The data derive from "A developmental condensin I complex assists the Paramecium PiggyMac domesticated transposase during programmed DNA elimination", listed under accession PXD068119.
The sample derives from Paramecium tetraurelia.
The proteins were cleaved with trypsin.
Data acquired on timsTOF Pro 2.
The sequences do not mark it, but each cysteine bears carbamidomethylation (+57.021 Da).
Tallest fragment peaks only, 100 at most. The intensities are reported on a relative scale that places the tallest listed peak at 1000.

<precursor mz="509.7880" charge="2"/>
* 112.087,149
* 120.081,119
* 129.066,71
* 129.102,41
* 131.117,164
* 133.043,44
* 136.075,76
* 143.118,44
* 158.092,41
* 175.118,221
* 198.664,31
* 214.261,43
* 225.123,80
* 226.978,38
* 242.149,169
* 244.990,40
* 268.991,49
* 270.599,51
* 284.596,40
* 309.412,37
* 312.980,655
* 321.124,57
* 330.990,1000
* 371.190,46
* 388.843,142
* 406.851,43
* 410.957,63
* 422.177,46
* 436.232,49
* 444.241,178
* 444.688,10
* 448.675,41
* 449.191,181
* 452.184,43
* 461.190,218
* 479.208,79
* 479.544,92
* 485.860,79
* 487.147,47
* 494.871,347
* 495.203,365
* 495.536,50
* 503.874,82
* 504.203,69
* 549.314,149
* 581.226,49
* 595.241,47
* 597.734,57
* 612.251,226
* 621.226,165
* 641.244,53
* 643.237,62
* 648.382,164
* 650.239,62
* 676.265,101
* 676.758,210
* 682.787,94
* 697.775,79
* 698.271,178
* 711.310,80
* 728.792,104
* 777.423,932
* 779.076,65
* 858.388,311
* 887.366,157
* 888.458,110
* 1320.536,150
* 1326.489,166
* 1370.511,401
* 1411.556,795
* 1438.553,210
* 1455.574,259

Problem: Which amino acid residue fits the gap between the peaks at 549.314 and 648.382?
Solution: The gap amounts to 99.068; the matching residue is valine (V) at residue mass 99.068.

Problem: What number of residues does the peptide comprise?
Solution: Number of residues: 8.

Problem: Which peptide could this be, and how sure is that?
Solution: LQEVLNFR
Confidence: high, 98%

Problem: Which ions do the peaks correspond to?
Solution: {"y1": 175.118, "y3": 436.232, "y4": 549.314, "y5": 648.382, "y6": 777.423, "b2": 242.149, "b3": 371.190, "y1-NH3": 158.092, "y7-NH3": 888.458, "y7-H2O^2": 444.241, "b2-NH3": 225.123, "imm(R-NH3)": 112.087, "imm(F)": 120.081}